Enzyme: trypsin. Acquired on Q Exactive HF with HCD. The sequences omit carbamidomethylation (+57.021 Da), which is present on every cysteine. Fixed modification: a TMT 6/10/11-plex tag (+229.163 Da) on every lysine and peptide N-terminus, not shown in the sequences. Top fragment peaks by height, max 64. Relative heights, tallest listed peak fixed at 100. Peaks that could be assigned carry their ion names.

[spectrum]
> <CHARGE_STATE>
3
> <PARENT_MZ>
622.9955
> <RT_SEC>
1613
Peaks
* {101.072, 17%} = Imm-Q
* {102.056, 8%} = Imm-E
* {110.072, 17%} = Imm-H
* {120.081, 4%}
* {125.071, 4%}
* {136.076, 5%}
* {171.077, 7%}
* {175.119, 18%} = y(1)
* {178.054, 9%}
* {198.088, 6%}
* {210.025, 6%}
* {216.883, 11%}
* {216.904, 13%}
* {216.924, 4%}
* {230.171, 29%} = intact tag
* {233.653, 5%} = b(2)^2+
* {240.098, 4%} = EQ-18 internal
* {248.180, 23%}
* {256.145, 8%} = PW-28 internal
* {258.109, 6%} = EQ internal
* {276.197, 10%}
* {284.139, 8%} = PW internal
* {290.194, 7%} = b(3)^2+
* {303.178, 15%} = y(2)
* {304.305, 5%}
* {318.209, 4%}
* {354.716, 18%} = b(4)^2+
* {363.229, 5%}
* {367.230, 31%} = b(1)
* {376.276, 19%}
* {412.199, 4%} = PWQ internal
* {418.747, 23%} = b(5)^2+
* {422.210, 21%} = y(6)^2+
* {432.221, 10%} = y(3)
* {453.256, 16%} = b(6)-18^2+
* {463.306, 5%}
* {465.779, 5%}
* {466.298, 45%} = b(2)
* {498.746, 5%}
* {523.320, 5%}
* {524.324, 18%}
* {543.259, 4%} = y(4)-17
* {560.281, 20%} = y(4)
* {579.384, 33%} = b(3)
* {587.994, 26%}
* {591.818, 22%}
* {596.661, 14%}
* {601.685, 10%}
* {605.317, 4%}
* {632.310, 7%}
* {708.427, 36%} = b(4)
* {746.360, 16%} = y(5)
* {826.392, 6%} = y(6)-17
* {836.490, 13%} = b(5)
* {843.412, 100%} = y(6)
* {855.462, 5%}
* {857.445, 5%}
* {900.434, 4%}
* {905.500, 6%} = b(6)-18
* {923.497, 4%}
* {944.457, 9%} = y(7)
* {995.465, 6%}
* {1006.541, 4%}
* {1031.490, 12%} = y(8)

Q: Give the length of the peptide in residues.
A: A total of 13 residues.

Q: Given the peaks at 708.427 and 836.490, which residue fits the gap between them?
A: Gap 128.063: glutamine (Q), residue mass 128.059.

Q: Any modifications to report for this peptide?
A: Negative.

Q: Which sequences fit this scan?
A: HVLEQSTPWQEQR
Estimated confidence: secure
Next best: -

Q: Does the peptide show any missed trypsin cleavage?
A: There are none.

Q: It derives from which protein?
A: Gasdermin domain containing 1 (Predicted), isoform CRA_a (Gsdmd, A6HS22), residues 411 to 423.

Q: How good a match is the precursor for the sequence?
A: The mass error is +3.2 ppm, as the calculated m/z is 622.9935.

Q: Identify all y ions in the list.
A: y1, y2, y3, y4, y5, y6, y7 and y8.